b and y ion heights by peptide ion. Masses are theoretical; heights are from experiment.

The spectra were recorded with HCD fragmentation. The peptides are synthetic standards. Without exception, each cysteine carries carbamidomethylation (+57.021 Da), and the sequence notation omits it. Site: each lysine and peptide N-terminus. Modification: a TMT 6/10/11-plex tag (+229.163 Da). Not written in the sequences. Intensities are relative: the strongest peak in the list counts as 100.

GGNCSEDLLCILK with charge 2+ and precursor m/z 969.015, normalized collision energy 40
• <287.1917, 11> (b(1))
• <344.2131, 8> (b(2))
• <376.2757, 49> (y(1))
• <458.2561, 14> (b(3))
• <489.3598, 27> (y(2))
• <602.4438, 10> (y(3))
• <618.2867, 12> (b(4))
• <705.3187, 10> (b(5))
• <762.4745, 16> (y(4))
• <834.3613, 12> (b(6))
• <875.5586, 7> (y(5))
• <949.3883, 100> (b(7))
• <988.6426, 7> (y(6))
• <1062.4723, 27> (b(8))
• <1103.6696, 2> (y(7))
• <1175.5564, 19> (b(9))
• <1319.7443, 1> (y(9))
• <1335.5870, 11> (b(10))
• <1448.6711, 2> (b(11))
• <1561.7551, 1> (b(12))

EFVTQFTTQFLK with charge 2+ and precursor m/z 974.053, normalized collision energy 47
• <359.2128, 100> (b(1))
• <376.2757, 29> (y(1))
• <489.3598, 11> (y(2))
• <506.2812, 60> (b(2))
• <605.3496, 24> (b(3))
• <636.4282, 6> (y(3))
• <706.3973, 11> (b(4))
• <764.4868, 1> (y(4))
• <834.4559, 9> (b(5))
• <865.5345, 1> (y(5))
• <981.5243, 3> (b(6))

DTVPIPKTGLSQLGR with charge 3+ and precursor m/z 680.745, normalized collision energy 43
• <175.1190, 29> (y(1))
• <232.1404, 9> (y(2))
• <345.1971, 60> (b(1))
• <446.2448, 96> (b(2))
• <473.2831, 13> (y(4))
• <545.3132, 100> (b(3))
• <560.3151, 8> (y(5))
• <594.8668, 2> (y(9)^2+)
• <605.3840, 6> (b(7)^2+)
• <642.3660, 16> (b(4))
• <643.3931, 53> (y(10)^2+)
• <655.9078, 2> (b(8)^2+)
• <673.3992, 3> (y(6))
• <684.4186, 5> (b(9)^2+)
• <699.9351, 4> (y(11)^2+)
• <730.4206, 10> (y(7))
• <740.9606, 2> (b(10)^2+)
• <748.4615, 12> (y(12)^2+)
• <755.4501, 16> (b(5))
• <784.4766, 5> (b(11)^2+)
• <797.9957, 2> (y(13)^2+)
• <831.4683, 15> (y(8))
• <848.5059, 2> (b(12)^2+)
• <1188.7262, 2> (y(9))
• <1285.7789, 13> (y(10))
• <1495.9158, 5> (y(12))